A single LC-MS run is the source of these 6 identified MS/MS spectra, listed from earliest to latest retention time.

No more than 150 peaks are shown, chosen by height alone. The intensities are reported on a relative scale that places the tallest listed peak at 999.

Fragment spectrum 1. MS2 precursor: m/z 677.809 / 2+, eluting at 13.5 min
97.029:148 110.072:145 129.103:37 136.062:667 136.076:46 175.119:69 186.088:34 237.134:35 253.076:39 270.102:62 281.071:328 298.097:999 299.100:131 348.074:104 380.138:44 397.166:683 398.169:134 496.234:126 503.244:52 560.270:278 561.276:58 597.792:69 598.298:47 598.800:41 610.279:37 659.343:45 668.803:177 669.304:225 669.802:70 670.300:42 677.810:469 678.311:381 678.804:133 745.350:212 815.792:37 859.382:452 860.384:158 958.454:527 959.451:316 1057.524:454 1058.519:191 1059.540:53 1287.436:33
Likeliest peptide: C[Carbamidomethyl]HVVNGQGPAC[Carbamidomethyl]R
Estimated confidence: 99%
Modified residues: carbamidomethylation on C1 and carbamidomethylation on C11
Chemical formula: C53H87N21O17S2
Calculated mass: 1353.6030 Da
Matched intensity: 76%
Bond coverage: 7 of 11
Species: Homo sapiens
Matched peaks: 110.072 imm. H | 175.119 y1+ | 186.088 int. GQ | 237.134 int. HV | 270.102 a2+ | 298.097 b2+ | 299.100 b2+ isotope | 397.166 b3+ | 398.169 b3+ isotope | 496.234 b4+ | 503.244 y4+ | 597.792 y11++ | 598.298 y11++ isotope | 598.800 y11++ 2nd isotope | 610.279 b5+ | 668.803 precursor-H2O++ | 669.304 precursor-NH3++ | 669.802 precursor-NH3++ isotope | 670.300 precursor-NH3++ 2nd isotope | 677.810 precursor++ | 678.311 precursor++ isotope | 745.350 y7+ | 859.382 y8+ | 860.384 y8+ isotope | 958.454 y9+ | 959.451 y9+ isotope | 1057.524 y10+ | 1058.519 y10+ isotope

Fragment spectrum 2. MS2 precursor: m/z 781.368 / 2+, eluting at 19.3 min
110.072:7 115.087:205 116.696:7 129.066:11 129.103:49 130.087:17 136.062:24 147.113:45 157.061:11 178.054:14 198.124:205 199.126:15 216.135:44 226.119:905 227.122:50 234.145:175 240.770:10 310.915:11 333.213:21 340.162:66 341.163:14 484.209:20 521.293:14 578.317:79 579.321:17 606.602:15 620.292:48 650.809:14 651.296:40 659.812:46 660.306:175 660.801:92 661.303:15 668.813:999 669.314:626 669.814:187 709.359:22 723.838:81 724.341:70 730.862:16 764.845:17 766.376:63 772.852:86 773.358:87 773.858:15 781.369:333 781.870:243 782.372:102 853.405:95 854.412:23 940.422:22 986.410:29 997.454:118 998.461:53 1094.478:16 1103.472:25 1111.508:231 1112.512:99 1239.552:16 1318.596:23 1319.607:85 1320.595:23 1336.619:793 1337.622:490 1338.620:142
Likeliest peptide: PQPQNGSSGMGSTVSK
Estimated confidence: 99%
Modified residues: none
Chemical formula: C62H104N20O25S
Calculated mass: 1560.7202 Da
Matched intensity: 92%
Bond coverage: 12 of 15
Species: Homo sapiens
Matched peaks: 129.103 y1-H2O+ | 130.087 y1-NH3+ | 147.113 y1+ | 198.124 a2+ | 199.126 a2+ isotope | 216.135 y2-H2O+ | 226.119 b2+ | 227.122 b2+ isotope | 234.145 y2+ | 333.213 y3+ | 340.162 int. PQN | 341.163 int. PQN isotope | 521.293 y5+ | 578.317 y6+ | 579.321 y6+ isotope | 620.292 y13++ | 659.812 y14-H2O++ | 660.306 y14-NH3++ | 668.813 y14++ | 669.314 y14++ isotope | 669.814 y14++ 2nd isotope | 709.359 y7+ | 723.838 y15-H2O++ | 724.341 y15-H2O++ isotope | 766.376 y8+ | 772.852 precursor-NH3++ | 773.358 precursor-NH3++ isotope | 773.858 precursor-NH3++ 2nd isotope | 781.369 precursor++ | 781.870 precursor++ isotope | 782.372 precursor++ 2nd isotope | 853.405 y9+ | 854.412 y9+ isotope | 997.454 y11+ | 998.461 y11+ isotope | 1094.478 y12-NH3+ | 1111.508 y12+ | 1112.512 y12+ isotope | 1239.552 y13+ | 1318.596 y14-H2O+ | 1319.607 y14-NH3+ | 1336.619 y14+ | 1337.622 y14+ isotope | 1338.620 y14+ 2nd isotope

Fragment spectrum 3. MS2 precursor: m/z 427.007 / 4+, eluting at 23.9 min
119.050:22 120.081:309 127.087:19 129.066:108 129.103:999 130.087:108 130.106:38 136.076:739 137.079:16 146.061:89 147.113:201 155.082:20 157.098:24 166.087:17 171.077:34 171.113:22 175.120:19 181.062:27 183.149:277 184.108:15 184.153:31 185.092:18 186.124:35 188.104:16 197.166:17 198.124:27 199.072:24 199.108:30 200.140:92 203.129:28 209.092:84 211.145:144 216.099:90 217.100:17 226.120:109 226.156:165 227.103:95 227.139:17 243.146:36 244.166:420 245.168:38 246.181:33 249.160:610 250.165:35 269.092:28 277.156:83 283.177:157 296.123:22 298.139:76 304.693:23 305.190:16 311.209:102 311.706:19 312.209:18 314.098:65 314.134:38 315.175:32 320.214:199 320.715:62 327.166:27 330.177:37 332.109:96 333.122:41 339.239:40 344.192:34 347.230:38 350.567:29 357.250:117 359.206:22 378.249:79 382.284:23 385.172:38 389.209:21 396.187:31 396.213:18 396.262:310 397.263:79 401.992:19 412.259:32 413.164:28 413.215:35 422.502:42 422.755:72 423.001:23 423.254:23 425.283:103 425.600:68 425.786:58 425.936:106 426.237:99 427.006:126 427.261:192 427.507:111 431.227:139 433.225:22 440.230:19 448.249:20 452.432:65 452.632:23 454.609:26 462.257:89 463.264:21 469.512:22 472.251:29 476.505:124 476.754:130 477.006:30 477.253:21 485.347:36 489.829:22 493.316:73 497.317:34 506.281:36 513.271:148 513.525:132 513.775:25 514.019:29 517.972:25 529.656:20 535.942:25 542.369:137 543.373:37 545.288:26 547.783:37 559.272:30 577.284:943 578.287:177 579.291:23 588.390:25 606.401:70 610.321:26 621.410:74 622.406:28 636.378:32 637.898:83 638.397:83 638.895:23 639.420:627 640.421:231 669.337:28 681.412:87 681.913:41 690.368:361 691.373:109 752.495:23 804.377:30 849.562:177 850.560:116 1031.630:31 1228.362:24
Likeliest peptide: TNKSPEAKPLPGKLPK
Estimated confidence: 99%
Modified residues: none
Chemical formula: C77H133N21O22
Calculated mass: 1703.9934 Da
Matched intensity: 45%
Bond coverage: 10 of 15
Species: Homo sapiens
Matched peaks: 129.103 y1-H2O+ | 130.087 y1-NH3+ | 130.106 y1-H2O+ isotope | 147.113 y1+ | 188.104 a2+ | 199.072 b2-NH3+ | 216.099 b2+ | 217.100 b2+ isotope | 226.156 y2-H2O+ | 227.139 y2-NH3+ | 244.166 y2+ | 245.168 y2+ isotope | 283.177 int. PGK | 296.123 int. SPE-H2O | 298.139 int. PEA | 314.134 int. SPE | 320.214 y6++ | 320.715 y6++ isotope | 327.166 b3-NH3+ | 330.177 int. NKS | 339.239 y3-H2O+ | 344.192 b3+ | 357.250 y3+ | 385.172 int. SPEA | 396.262 int. LPGK | 397.263 int. LPGK isotope | 413.215 b4-H2O+ | 422.502 precursor-H2O++++ | 422.755 precursor-NH3++++ | 425.283 y8++ | 425.786 y8++ isotope | 426.237 int. PEAK | 427.006 precursor++++ | 427.261 precursor++++ isotope | 431.227 b4+ | 454.609 y13+++ | 485.347 y4+ | 493.316 int. PLPGK | 542.369 y5+ | 543.373 y5+ isotope | 606.401 int. PLPGKL | 636.378 int. PEAKPL | 637.898 y12++ | 638.397 y12++ isotope | 638.895 y12++ 2nd isotope | 639.420 y6+ | 640.421 y6+ isotope | 681.412 y13++ | 681.913 y13++ isotope | 849.562 y8+ | 850.560 y8+ isotope

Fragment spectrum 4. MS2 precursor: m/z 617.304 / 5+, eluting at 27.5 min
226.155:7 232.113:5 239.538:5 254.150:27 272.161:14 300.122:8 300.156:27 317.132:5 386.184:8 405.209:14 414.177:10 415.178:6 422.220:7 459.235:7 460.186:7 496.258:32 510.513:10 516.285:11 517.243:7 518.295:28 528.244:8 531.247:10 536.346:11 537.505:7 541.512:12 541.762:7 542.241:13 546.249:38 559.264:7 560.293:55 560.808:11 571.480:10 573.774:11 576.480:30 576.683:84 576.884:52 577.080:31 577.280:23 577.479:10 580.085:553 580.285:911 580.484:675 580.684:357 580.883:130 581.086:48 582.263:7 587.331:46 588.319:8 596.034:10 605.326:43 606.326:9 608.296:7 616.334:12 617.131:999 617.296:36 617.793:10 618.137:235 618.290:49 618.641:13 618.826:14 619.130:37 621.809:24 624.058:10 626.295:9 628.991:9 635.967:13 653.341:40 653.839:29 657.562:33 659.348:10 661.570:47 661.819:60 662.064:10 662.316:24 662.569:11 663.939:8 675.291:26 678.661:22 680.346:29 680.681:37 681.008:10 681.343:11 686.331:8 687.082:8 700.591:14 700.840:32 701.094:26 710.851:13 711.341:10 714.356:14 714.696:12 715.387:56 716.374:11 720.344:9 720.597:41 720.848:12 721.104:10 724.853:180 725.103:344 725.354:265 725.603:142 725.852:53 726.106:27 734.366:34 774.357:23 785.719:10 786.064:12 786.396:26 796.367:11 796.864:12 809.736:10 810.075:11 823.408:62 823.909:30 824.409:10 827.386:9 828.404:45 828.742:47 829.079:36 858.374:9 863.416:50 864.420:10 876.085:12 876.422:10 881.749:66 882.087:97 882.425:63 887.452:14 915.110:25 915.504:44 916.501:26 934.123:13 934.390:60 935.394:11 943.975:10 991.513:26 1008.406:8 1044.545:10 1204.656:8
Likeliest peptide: SVPGVC[Carbamidomethyl]GASQTHQKPQN[Deamidated]GEKKEESLTER
Estimated confidence: 90%
Modified residues: carbamidomethylation on C6 and deamidation on N17
Chemical formula: C126H208N40O48S
Calculated mass: 3081.4785 Da
Matched intensity: 44%
Bond coverage: 15 of 27
Species: Homo sapiens
Matched peaks: 405.209 y3+ | 496.258 y8++ | 518.295 y4+ | 580.085 y26^5 | 580.285 y26^5 isotope | 580.484 y26^5 2nd isotope | 580.684 y26^5 3rd isotope | 582.263 b6-H2O+ | 605.326 y5+ | 606.326 y5+ isotope | 653.341 y11++ | 653.839 y11++ isotope | 680.346 y17+++ | 680.681 y17+++ isotope | 710.851 y12++ | 734.366 y6+ | 785.719 y20+++ | 823.408 y14++ | 823.909 y14++ isotope | 824.409 y14++ 2nd isotope | 828.404 y22+++ | 828.742 y22+++ isotope | 829.079 y22+++ 2nd isotope | 863.416 y7+ | 864.420 y7+ isotope | 881.749 y23+++ | 882.087 y23+++ isotope | 882.425 y23+++ 2nd isotope | 887.452 y15++ | 991.513 y8+

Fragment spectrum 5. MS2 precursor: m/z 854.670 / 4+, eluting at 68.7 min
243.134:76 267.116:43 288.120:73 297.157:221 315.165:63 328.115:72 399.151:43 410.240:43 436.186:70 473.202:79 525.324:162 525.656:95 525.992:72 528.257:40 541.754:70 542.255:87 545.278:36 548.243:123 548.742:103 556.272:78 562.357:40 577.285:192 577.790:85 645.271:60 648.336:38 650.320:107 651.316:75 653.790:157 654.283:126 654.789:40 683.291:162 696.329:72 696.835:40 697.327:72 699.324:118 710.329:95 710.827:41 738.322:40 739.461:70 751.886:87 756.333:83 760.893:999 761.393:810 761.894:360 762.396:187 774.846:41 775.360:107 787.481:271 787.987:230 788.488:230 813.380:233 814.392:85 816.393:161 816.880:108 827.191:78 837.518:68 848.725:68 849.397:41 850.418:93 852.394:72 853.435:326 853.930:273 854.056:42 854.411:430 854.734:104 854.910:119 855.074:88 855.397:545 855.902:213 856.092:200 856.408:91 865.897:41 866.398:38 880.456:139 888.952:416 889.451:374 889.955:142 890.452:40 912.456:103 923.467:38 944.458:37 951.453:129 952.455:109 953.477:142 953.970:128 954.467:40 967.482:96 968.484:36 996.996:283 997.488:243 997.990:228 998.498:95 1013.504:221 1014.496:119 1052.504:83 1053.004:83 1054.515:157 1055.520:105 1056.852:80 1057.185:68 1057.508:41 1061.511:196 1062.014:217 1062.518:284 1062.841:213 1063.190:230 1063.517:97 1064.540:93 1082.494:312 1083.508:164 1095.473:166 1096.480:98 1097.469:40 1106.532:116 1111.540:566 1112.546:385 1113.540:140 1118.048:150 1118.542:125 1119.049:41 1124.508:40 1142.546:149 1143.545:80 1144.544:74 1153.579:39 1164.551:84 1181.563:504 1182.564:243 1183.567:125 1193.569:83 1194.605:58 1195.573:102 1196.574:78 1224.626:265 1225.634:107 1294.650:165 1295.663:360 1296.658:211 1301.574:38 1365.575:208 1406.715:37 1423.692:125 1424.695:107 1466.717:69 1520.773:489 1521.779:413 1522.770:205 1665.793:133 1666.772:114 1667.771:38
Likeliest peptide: VMSNLVEHN[Deamidated]GVLESEAGQPQALGSSGTC[Carbamidomethyl]SSLKK
Estimated confidence: 95%
Modified residues: deamidation on N9 and carbamidomethylation on C28
Chemical formula: C141H235N41O53S2
Calculated mass: 3414.6395 Da
Matched intensity: 50%
Bond coverage: 15 of 32
Species: Homo sapiens
Matched peaks: 243.134 int. LE | 288.120 int. SEA | 297.157 int. PQA | 315.165 int. SNL | 410.240 int. PQAL | 528.257 b5-NH3+ | 541.754 b10++ | 542.255 b10++ isotope | 545.278 b5+ | 556.272 y11++ | 562.357 y5+ | 648.336 y13++ | 751.886 y15-H2O++ | 760.893 y15++ | 761.393 y15++ isotope | 761.894 y15++ 2nd isotope | 762.396 y15++ 3rd isotope | 850.418 precursor-NH3++++ | 880.456 y8+ | 888.952 y18++ | 889.451 y18++ isotope | 889.955 y18++ 2nd isotope | 890.452 y18++ 3rd isotope | 944.458 y19-H2O++ | 953.477 y19++ | 967.482 y9+ | 968.484 y9+ isotope | 996.996 y20++ | 1054.515 y10+ | 1055.520 y10+ isotope | 1061.511 y21++ | 1062.014 y21++ isotope | 1062.518 y21++ 2nd isotope | 1082.494 b10+ | 1111.540 y11+ | 1112.546 y11+ isotope | 1118.048 y22++ | 1118.542 y22++ isotope | 1119.049 y22++ 2nd isotope | 1164.551 b11-NH3+ | 1181.563 b11+ | 1182.564 b11+ isotope | 1183.567 b11+ 2nd isotope | 1224.626 y12+ | 1225.634 y12+ isotope | 1294.650 b12+ | 1295.663 y13+ | 1296.658 y13+ isotope | 1406.715 y14-NH3+ | 1423.692 b13+ | 1424.695 b13+ isotope | 1520.773 y15+ | 1521.779 y15+ isotope | 1522.770 y15+ 2nd isotope
Likely also present: MYSHPLHNDPNLETVYTLC[Carbamidomethyl]EK, charge 3, m/z 854.40; its peaks: 436.186 y3+ | 650.320 y5+ | 813.380 y6+ | 866.398 b7+ | 912.456 y7+ | 1013.504 y8+ | 1095.473 b9+ | 1142.546 y9+ | 1466.717 y12+

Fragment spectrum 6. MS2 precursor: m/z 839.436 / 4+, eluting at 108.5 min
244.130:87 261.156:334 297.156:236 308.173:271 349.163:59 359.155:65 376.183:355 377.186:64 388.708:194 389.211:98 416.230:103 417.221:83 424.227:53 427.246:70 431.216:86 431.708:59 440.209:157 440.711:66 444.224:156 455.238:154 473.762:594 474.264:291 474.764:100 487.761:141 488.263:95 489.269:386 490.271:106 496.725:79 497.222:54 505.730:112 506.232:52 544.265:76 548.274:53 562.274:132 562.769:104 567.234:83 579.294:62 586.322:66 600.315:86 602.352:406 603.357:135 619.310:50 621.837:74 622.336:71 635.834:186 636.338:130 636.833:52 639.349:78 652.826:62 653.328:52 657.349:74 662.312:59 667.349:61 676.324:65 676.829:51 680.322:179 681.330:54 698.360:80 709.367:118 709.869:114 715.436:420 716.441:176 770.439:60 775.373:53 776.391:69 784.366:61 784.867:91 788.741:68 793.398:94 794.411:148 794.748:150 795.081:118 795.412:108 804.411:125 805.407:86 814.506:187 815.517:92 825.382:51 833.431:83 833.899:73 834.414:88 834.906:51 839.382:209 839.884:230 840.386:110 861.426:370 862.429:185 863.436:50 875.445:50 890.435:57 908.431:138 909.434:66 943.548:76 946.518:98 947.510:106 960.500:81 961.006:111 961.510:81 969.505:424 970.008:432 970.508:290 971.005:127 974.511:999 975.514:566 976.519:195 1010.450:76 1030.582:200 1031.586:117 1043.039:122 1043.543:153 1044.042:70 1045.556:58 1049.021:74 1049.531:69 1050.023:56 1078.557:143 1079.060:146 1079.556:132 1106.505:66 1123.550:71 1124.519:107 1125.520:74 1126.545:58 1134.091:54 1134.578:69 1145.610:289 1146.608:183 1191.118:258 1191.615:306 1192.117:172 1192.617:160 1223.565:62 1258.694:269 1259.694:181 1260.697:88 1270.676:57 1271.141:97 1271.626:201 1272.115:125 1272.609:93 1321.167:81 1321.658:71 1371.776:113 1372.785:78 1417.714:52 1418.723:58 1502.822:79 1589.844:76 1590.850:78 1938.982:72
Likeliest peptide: VAHFKDYIPQAFPGGHSMILDSEVLLIDNK
Estimated confidence: 99%
Modified residues: none
Chemical formula: C154H236N38O44S
Calculated mass: 3353.7118 Da
Matched intensity: 65%
Bond coverage: 21 of 29
Species: Homo sapiens
Matched peaks: 244.130 y2-NH3+ | 261.156 y2+ | 297.156 int. PQA | 308.173 b3+ | 349.163 int. PGGH | 359.155 y3-NH3+ | 376.183 y3+ | 377.186 y3+ isotope | 424.227 b11+++ | 427.246 a4+ | 431.216 b7++ | 444.224 int. PQAF | 455.238 b4+ | 487.761 b8++ | 488.263 b8++ isotope | 489.269 y4+ | 490.271 y4+ isotope | 567.234 int. PGGHSM | 600.315 b10++ | 602.352 y5+ | 603.357 y5+ isotope | 635.834 b11++ | 636.338 b11++ isotope | 698.360 b6+ | 709.367 b12++ | 709.869 b12++ isotope | 715.436 y6+ | 716.441 y6+ isotope | 794.411 y22+++ | 794.748 y22+++ isotope | 795.081 y22+++ 2nd isotope | 795.412 y22+++ 3rd isotope | 814.506 y7+ | 833.431 a7+ | 861.426 b7+ | 862.429 b7+ isotope | 863.436 b7+ 2nd isotope | 943.548 y8+ | 946.518 a8+ | 960.500 y18-H2O++ | 961.006 y18-H2O++ isotope | 961.510 y18-H2O++ 2nd isotope | 969.505 y18++ | 970.008 y18++ isotope | 970.508 y18++ 2nd isotope | 971.005 y18++ 3rd isotope | 974.511 b8+ | 975.514 b8+ isotope | 976.519 b8+ 2nd isotope | 1030.582 y9+ | 1031.586 y9+ isotope | 1043.039 y19++ | 1043.543 y19++ isotope | 1044.042 y19++ 2nd isotope | 1049.021 b19++ | 1049.531 b19++ isotope | 1078.557 y20++ | 1079.060 y20++ isotope | 1079.556 y20++ 2nd isotope | 1145.610 y10+ | 1146.608 y10+ isotope | 1191.118 y22++ | 1191.615 y22++ isotope | 1192.117 y22++ 2nd isotope | 1192.617 y22++ 3rd isotope | 1258.694 y11+ | 1259.694 y11+ isotope | 1260.697 y11+ 2nd isotope | 1371.776 y12+ | 1372.785 y12+ isotope | 1502.822 y13+ | 1589.844 y14+ | 1590.850 y14+ isotope

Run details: Taxon: Homo sapiens. Sample conditions: treatment: SP1 motif DNA; method: label-free; reduction/alkylation: DTT and iodoacetamide. Enzymatic digestion was performed using trypsin. Spectra were acquired by HCD fragmentation.